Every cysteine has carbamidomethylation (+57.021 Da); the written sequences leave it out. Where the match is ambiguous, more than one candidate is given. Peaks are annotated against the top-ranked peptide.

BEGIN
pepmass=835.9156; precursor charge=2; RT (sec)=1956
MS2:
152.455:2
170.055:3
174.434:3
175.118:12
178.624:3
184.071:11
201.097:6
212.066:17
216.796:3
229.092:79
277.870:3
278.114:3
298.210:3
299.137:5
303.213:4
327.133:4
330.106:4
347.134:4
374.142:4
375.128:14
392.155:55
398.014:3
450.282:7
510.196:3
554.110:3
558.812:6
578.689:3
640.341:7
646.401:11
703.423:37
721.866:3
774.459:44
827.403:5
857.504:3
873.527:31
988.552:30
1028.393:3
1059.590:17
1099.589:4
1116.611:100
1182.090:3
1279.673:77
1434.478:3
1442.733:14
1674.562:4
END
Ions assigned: y1 +R at 175.12; y2 +K at 303.21; y3 +F at 450.28; y5 +PV at 646.40; y6 +G at 703.42; y7 +A at 774.46; y8 +V at 873.53; y9 +D at 988.55; y10 +A at 1059.59; y11 +G at 1116.61; y11++ at 558.81; y12 +Y at 1279.67; y12++ at 640.34; y13 +Y at 1442.73; y13++ at 721.87; b2 +NN at 229.09; b3 +Y at 392.16; y11-NH3 at 1099.59; b2-NH3 at 212.07; b3-H2O at 374.14; b3-NH3 at 375.13; a2 at 201.10; precursor-NH3++ at 827.40; internal NY at 278.11; internal YY-CO at 299.14; internal YY at 327.13
Top candidate: NNYYGADVAGPVFKR [near certain]
Elemental formula: C76H111N21O22
Calculated mass: 1669.8213 Da
Explained intensity: 90%
Bond coverage: 12 of 14
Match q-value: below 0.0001
Neutral mass: 1669.817 Da

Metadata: Sample: Flavobacterium johnsoniae UW101. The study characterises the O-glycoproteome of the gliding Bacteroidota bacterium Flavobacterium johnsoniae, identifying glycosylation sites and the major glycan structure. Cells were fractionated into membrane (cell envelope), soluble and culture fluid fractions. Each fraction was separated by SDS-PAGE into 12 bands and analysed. Protein cleavage by trypsin. The instrument in this experiment was Orbitrap Fusion Lumos.